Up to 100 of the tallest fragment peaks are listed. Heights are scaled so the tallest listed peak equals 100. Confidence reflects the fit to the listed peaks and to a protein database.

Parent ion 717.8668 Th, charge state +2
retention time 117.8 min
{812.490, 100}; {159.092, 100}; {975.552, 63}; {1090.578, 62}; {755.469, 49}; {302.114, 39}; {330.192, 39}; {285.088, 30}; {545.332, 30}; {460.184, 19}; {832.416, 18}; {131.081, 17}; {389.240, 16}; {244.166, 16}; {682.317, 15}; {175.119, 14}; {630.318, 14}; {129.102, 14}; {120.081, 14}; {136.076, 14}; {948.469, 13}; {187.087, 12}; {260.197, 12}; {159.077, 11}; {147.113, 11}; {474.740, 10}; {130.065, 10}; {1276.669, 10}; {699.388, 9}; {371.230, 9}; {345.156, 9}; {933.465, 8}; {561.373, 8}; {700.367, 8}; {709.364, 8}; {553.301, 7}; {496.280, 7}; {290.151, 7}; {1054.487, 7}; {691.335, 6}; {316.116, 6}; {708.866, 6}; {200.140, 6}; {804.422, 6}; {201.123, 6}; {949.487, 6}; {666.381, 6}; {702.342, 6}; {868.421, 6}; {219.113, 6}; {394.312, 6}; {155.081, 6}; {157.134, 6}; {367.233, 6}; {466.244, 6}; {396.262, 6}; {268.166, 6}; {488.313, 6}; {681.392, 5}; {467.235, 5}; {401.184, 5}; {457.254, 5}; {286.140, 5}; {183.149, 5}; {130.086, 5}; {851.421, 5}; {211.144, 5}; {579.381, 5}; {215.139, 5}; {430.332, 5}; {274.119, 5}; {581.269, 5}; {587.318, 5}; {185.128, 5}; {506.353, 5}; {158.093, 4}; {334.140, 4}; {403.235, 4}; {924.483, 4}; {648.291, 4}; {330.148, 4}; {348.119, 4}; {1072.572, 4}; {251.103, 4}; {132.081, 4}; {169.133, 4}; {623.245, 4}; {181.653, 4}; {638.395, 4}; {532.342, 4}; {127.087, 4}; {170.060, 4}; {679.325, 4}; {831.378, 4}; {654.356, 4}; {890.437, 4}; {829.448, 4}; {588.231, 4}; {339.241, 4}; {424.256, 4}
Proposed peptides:
1. SAWDYGPLGVELK - 0.99
Modifications: none | Elemental formula: C67H99N15O20 | Mass error: -0.0 ppm | Bonds covered: 10 of 12 | Protein match: Glycine--tRNA ligase (glyQS, P9WFV7) | Location: 34-46 | Species: Mycobacterium tuberculosis | Measured neutral mass: 1433.719 Da | Residues the ladder does not order: S1-A2, P7-L8
Peaks accounted for:
| m/z | ion |
|---|---|
| 812.490 | y8 |
| 159.092 | imm(W) |
| 975.552 | y9 |
| 1090.578 | y10 |
| 755.469 | y7 |
| 302.114 | internal WD |
| 545.332 | y5 |
| 460.184 | b4 |
| 131.081 | a2 |
| 389.240 | y3 |
| 630.318 | y11-NH3²⁺ |
| 129.102 | y1-H2O |
| 136.076 | imm(Y) |
| 260.197 | y2 |
| 159.077 | b2 |
| 147.113 | y1 |
| 1276.669 | y11 |
| 371.230 | y3-H2O |
| 345.156 | b3 |
| 709.364 | p-H2O²⁺ iso1 |
| 496.280 | internal PLGVE |
| 708.866 | p-H2O²⁺ |
| 155.081 | internal GP |
| 367.233 | internal PLGV |
| 268.166 | internal GPL |
| 488.313 | y4 |
| 286.140 | internal GVE |
| 183.149 | internal PL-CO |
| 130.086 | y1-NH3 |
| 211.144 | internal PL |
| 274.119 | internal WD-CO |
| 1072.572 | y10-H2O |
| 623.245 | b5 |
| 127.087 | internal GP-CO |

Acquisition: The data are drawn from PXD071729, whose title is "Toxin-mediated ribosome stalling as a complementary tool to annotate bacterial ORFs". The specimen is from Mycobacterium tuberculosis H37Rv. The sample was digested using trypsin. Run on Orbitrap Eclipse.